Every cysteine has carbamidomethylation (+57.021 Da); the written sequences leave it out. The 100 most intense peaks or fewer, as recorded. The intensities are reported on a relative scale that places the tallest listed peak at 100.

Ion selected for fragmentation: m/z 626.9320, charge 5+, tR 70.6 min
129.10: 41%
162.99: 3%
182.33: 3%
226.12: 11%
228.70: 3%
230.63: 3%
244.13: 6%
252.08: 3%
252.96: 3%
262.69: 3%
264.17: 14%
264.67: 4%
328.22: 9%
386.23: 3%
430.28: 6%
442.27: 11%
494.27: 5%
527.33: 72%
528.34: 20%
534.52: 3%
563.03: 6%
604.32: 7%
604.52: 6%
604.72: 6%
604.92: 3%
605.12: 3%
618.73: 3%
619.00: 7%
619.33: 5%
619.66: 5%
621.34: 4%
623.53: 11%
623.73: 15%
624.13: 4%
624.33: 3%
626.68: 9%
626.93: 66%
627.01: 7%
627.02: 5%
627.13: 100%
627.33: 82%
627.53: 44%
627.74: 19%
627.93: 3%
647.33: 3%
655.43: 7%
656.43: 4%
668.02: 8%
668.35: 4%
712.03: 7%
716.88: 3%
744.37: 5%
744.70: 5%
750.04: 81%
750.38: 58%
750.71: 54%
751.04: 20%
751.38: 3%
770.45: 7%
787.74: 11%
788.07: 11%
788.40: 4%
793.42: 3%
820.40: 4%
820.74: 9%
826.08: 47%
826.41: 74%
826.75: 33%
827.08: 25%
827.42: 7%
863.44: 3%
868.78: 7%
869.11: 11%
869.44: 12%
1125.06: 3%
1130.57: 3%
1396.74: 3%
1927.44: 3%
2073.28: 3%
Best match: ARYGQRPENALKRANEFMDLDKPARAL (90%)
Mods: none
Precursor mass error: -0.6 ppm
Intensity explained: 80%
Bond coverage: 7 of 26
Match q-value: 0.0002
Observed mass: 3129.624 Da
Order not shown by the fragments: A1-E16, M18-D19, A24-L27
Marked peaks: 244.13 [DK internal], 264.17 [y5++], 264.67 [y5++ M+1], 328.22 [y6++], 430.28 [y4], 442.27 [y8++], 527.33 [y5], 528.34 [y5 M+1], 619.00 [b16+++], 619.33 [b16+++ M+1], 619.66 [b16+++ M+2], 623.53 [parent-NH3^5], 623.73 [parent-NH3^5 M+1], 626.93 [parent^5], 627.13 [parent^5 M+1], 627.33 [parent^5 M+2], 627.53 [parent^5 M+3], 655.43 [y6], 656.43 [y6 M+1], 668.02 [b17+++], 668.35 [b17+++ M+1], 750.04 [b19+++], 750.38 [b19+++ M+1], 750.71 [b19+++ M+2], 751.04 [b19+++ M+3], 770.45 [y7], 787.74 [b20+++], 788.07 [b20+++ M+1], 788.40 [b20+++ M+2], 826.08 [b21+++], 826.41 [b21+++ M+1], 826.75 [b21+++ M+2], 827.08 [b21+++ M+3], 868.78 [b22+++], 869.11 [b22+++ M+1], 869.44 [b22+++ M+2]

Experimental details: The sample was taken from Trichoplusia ni. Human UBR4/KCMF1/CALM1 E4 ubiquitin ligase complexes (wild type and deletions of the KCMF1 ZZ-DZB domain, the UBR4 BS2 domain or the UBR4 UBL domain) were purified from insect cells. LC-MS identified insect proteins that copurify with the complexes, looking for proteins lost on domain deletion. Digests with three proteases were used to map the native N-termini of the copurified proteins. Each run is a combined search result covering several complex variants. Sample conditions: strain: High Five cells; material: purified recombinant human UBR4/KCMF1/CALM1 complex with copurified insect proteins; extract: HisTrap affinity and size-exclusion purification. Cleaved with Asp-N. Fragmentation was carried out by HCD, with Orbitrap Exploris 480 as the instrument.